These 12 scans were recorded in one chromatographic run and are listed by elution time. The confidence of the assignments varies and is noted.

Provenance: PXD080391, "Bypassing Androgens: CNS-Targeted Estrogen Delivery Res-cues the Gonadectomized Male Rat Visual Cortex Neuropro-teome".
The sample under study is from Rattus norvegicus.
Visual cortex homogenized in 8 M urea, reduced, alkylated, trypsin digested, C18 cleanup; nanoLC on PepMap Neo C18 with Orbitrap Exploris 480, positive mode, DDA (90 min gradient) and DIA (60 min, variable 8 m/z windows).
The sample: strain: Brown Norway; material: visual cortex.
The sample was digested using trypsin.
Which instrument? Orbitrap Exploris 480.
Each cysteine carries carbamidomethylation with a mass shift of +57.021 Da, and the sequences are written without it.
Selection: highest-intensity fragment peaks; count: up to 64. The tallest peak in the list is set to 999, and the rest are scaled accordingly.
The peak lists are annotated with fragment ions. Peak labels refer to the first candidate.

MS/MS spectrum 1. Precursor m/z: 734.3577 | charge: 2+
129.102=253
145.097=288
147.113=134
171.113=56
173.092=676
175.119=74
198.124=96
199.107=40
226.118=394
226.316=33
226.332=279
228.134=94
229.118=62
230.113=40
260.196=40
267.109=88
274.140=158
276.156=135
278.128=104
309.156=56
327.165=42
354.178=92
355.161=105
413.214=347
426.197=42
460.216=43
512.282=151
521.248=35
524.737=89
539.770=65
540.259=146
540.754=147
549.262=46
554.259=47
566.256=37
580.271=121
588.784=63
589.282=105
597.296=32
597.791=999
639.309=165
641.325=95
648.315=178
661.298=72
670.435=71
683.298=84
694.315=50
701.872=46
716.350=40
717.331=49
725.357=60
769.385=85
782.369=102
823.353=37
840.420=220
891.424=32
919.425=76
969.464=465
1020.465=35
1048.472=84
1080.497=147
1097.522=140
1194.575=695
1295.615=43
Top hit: no reliable match
Neutral mass: 1466.701 Da

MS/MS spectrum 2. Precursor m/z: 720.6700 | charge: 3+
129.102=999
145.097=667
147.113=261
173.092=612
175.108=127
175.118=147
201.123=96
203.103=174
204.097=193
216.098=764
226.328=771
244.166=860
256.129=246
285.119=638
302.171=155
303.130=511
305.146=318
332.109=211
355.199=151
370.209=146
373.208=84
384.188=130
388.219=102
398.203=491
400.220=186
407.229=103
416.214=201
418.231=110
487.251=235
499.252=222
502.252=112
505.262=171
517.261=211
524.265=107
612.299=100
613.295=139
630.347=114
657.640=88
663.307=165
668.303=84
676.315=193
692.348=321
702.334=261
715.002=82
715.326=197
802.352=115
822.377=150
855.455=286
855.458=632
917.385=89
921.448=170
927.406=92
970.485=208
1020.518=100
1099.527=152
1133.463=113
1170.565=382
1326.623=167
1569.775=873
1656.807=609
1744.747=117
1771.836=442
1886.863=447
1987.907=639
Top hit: unidentified
Neutral mass: 2158.988 Da

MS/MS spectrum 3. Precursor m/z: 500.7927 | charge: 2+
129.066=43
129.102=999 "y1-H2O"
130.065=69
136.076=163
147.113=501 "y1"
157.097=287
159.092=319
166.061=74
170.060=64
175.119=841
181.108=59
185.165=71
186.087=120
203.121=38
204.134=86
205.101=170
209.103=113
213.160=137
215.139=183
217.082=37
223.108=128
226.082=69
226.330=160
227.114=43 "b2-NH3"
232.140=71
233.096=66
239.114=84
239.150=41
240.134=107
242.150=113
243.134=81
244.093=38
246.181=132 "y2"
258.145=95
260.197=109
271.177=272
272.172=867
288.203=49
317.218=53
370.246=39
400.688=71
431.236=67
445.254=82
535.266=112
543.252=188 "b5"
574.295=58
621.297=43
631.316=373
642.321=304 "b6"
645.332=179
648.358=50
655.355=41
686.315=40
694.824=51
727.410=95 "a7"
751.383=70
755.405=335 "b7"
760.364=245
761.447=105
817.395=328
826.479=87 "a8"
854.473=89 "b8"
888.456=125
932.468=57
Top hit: SRPSDVIVK
Probability: 0.65
Neutral mass: 999.571 Da
Another precursor seems to contribute: IEENQKDAENVGR (3+, m/z 501.25): y1 175.119, y2 232.140, b2 243.134, y4 445.254, y5 574.295, y6 645.332, y7 760.364, y8 888.456

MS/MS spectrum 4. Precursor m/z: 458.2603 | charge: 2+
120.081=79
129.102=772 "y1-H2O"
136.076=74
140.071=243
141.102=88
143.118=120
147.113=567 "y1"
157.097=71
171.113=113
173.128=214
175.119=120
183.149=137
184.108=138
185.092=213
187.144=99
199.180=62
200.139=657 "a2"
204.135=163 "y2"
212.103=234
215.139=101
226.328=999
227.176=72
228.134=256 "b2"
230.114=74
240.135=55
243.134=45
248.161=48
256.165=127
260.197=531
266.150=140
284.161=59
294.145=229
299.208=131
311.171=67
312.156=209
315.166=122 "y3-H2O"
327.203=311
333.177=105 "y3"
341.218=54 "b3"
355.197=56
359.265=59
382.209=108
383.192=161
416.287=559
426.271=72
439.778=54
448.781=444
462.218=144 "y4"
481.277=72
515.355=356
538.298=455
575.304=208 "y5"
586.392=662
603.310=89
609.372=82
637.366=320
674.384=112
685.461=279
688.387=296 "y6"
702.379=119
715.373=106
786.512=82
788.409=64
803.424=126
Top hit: NIILEEGK
Probability: 0.95
Neutral mass: 914.506 Da
Order not shown by the fragments: N1-I2

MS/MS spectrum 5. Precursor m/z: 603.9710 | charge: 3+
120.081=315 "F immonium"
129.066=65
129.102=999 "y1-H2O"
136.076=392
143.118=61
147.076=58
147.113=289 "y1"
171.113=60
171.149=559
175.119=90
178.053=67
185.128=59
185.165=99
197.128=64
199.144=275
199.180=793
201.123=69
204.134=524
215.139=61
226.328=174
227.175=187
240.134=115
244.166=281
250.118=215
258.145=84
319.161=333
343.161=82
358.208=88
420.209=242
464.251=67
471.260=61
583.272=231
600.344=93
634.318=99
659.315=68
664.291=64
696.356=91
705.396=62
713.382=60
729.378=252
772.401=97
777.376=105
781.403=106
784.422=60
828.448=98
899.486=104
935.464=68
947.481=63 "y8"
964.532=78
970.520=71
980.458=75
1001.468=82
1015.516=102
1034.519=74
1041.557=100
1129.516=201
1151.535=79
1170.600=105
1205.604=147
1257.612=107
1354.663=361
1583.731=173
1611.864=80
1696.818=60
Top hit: QVLNNFFCEVPAMIK
Probability: 0.40
Alternatives: IIYEQEGVYIHSSSGK (prob. 0.05)
More than one sequence is compatible with the scan.
Neutral mass: 1808.891 Da
Another precursor seems to contribute: VVIAEKEAAAVEELNPK (3+, m/z 604.00): b2 199.144, y2 244.166, y3 358.208, y6 729.378, y7 828.448, y8 899.486, y9 970.520, y10 1041.557, y11 1170.600, y15 1611.864

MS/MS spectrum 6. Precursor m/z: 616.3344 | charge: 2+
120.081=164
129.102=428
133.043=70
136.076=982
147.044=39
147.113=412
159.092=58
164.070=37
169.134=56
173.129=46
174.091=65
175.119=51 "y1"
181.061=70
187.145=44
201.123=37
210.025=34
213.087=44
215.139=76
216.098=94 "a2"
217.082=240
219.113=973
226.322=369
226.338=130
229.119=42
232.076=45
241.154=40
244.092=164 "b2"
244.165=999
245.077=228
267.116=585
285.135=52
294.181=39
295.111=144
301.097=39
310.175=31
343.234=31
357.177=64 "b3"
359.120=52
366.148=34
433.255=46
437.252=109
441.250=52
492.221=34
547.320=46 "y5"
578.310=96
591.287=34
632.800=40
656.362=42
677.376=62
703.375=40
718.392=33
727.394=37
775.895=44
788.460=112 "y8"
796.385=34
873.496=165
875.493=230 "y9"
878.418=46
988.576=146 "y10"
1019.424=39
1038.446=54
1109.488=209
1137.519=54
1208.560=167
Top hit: NELSGALTGLTR
Probability: 0.45
Neutral mass: 1230.654 Da

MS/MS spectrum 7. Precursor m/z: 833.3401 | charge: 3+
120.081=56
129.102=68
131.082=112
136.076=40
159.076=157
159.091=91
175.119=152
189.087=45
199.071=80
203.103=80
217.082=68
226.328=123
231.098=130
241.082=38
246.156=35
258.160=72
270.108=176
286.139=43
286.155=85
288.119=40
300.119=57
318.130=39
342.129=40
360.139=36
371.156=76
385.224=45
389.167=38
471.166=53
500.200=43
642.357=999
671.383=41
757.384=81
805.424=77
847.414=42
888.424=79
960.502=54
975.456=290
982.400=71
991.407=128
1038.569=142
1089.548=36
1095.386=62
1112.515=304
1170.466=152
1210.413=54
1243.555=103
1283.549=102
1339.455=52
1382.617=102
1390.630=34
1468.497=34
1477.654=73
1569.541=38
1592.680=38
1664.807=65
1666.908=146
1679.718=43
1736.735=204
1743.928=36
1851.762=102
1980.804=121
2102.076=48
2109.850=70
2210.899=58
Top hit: no confident match
Neutral mass: 2496.998 Da
Some peaks fit a peptide that may have been co-isolated: VGELTQEANALAAGHPAQAPAINTR (3+, m/z 834.10): y1 175.119, b3 286.139, y6 671.383, y10 1038.569, y18 1743.928, y21 2102.076

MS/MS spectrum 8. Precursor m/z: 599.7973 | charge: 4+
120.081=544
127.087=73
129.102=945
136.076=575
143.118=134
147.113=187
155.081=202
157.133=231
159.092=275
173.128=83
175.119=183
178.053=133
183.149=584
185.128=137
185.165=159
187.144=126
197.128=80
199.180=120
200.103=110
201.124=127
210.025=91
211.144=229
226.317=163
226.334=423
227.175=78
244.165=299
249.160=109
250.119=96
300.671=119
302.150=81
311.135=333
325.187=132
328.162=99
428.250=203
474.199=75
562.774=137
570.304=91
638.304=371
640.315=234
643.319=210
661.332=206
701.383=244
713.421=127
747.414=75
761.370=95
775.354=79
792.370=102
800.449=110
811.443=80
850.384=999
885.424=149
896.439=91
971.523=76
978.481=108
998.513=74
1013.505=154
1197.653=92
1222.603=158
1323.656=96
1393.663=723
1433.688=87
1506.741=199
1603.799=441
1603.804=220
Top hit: not identified
Neutral mass: 2395.160 Da

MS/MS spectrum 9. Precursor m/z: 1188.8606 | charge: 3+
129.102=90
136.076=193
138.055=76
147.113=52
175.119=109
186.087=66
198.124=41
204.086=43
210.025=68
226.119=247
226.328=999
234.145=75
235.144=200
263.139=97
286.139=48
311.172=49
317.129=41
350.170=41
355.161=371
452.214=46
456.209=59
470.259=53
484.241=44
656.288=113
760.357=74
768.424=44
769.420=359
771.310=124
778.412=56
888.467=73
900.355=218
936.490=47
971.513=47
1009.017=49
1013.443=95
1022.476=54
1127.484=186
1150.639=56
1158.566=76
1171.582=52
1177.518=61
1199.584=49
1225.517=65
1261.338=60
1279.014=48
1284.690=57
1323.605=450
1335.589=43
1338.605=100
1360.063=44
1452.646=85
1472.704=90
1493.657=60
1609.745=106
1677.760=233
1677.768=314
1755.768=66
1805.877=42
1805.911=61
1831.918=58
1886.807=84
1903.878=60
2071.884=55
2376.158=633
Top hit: no reliable match
Neutral mass: 3563.560 Da

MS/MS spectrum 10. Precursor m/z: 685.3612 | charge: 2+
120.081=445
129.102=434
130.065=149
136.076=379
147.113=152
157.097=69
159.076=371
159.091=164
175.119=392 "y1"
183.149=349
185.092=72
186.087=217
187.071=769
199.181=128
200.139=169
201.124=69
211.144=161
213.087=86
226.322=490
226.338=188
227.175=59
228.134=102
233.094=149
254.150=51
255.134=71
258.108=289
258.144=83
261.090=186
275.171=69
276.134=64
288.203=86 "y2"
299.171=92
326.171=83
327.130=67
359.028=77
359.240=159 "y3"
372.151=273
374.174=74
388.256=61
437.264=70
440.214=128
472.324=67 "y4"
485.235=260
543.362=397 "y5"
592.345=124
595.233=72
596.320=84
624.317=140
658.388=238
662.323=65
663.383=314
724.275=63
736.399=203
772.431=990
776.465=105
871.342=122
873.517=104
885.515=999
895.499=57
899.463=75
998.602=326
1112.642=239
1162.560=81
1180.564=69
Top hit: (ac)-MTPAEAPSALALR
Probability: 0.75
Neutral mass: 1368.708 Da
Another precursor seems to contribute: MELLHPLGSDSPIAGFLQK (3+, m/z 685.03): y1 147.113, b2 261.090, y2 275.171, b3 374.174, y3 388.256, y5 592.345, b5 624.317, y6 663.383, y7 776.465, y8 873.517, b11 1180.564

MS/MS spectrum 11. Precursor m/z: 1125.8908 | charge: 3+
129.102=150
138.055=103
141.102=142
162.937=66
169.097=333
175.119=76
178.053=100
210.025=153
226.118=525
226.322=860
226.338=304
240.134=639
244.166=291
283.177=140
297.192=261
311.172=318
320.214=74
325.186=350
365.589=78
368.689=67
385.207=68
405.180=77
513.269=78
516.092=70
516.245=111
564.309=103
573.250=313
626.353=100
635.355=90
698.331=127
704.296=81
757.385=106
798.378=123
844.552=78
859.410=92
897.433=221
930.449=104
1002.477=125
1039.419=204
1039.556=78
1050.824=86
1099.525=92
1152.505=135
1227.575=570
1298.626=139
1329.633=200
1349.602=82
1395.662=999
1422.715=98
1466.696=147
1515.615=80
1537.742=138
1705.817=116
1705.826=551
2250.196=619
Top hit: no peptide assigned
Neutral mass: 3374.651 Da

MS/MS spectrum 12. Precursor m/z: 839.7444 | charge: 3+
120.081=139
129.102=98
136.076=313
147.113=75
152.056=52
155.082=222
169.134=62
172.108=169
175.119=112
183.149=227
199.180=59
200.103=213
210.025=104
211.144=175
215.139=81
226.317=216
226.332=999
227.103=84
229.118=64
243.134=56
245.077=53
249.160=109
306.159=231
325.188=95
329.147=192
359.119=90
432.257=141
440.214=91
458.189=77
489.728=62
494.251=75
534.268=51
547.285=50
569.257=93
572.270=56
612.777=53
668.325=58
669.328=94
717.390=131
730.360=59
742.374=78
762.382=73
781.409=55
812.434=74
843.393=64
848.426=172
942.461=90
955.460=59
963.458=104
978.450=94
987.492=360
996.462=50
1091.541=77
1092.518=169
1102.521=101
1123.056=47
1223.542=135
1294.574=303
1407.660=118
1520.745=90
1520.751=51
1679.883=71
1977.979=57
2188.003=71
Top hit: no confident match
Neutral mass: 2516.211 Da